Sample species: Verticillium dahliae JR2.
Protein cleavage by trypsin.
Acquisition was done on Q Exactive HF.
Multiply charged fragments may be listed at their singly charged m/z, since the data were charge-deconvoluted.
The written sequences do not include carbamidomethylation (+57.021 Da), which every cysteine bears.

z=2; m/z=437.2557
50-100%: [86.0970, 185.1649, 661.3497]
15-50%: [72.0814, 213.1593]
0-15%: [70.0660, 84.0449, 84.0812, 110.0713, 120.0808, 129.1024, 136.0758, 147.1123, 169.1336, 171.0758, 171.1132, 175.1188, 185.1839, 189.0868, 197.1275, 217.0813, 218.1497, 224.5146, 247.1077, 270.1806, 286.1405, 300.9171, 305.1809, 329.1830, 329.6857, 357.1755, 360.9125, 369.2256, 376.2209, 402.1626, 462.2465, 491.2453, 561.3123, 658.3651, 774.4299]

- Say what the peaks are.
  147.1123	y(1)
218.1497	y(2)
305.1809	y(3)
376.2209	y(4)
491.2453	y(5)
661.3497	y(7)
774.4299	y(8)
213.1593	b(2)
270.1806	b(3)
129.1024	y(1)-18
185.1649	a(2)
171.1132	internal-IG
286.1405	internal-GID
357.1755	internal-GIDA
72.0814	imm(V)
84.0812	imm(K-17)
86.0970	imm(L/I)

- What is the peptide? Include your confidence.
  VIGIDASAK
Match probability: 99%